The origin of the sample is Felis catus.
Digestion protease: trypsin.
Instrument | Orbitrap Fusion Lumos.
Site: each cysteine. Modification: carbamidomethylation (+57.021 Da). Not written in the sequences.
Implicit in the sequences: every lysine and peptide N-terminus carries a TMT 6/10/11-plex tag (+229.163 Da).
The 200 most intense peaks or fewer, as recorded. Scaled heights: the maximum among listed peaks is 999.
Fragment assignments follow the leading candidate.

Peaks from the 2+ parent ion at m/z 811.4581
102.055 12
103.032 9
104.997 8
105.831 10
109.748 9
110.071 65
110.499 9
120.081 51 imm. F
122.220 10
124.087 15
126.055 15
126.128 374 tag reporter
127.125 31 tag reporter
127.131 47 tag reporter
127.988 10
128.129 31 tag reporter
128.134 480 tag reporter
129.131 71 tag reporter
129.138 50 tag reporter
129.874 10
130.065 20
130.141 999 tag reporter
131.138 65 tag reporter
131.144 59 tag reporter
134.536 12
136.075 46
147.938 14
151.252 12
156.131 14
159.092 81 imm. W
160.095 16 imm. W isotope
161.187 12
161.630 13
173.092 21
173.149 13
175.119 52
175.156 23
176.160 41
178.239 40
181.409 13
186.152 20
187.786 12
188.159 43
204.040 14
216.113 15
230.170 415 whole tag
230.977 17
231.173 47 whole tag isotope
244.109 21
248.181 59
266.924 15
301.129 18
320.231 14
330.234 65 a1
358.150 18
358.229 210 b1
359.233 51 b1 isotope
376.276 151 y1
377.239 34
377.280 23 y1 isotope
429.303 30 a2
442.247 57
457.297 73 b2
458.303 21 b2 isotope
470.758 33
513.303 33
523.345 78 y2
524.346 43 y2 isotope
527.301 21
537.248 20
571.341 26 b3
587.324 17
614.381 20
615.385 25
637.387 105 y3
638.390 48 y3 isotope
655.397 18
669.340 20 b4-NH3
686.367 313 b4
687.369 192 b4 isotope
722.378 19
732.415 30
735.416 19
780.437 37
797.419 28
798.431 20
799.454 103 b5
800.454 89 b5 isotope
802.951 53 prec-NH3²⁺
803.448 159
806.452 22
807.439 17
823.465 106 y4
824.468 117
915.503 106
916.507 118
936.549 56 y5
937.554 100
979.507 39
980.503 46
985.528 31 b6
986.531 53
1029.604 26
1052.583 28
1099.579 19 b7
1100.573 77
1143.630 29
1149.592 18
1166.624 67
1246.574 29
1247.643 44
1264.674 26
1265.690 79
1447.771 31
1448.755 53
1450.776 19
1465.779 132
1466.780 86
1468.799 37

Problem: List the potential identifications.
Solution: QVNDIWNFK
Confidence: 99%

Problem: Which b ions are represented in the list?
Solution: b1, b2, b3, b4, b5, b6 and b7.

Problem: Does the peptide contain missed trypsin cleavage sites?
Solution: None were missed.